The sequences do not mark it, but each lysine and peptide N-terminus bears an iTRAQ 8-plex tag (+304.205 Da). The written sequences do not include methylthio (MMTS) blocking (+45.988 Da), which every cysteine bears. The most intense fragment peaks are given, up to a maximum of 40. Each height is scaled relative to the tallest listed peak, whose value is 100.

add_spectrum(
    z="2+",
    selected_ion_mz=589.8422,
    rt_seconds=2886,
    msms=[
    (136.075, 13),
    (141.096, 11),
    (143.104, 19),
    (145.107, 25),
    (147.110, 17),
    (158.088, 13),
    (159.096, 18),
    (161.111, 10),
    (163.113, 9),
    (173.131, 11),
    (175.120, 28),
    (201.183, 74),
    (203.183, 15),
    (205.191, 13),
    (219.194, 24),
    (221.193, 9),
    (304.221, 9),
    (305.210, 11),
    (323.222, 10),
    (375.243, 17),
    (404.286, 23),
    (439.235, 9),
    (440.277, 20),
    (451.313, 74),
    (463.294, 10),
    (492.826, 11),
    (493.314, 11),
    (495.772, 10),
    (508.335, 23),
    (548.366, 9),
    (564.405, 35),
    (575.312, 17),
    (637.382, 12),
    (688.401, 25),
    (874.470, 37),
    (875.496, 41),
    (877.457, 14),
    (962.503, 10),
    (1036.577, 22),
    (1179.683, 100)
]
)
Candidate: WLAESIR (85%); alternatively WLAESLR (5%)
Leucine and isoleucine cannot be told apart here.
Modifications: only the fixed ones
Cleavages seen: 3 of 6
Measured neutral mass: 1177.670 Da
Residues whose order the peaks leave open: A3-I6
Fragment ions, assuming the first: 175.12 is y(1) | 305.21 is whole tag | 463.29 is a(1) | 575.31 is y(5) | 688.40 is y(6)

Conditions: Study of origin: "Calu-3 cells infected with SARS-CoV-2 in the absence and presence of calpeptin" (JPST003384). Source species: Homo sapiens. The sample: strain: Calu-3; material: cells. Enzymatic digestion was performed using trypsin. Data were collected on TripleTOF 5600.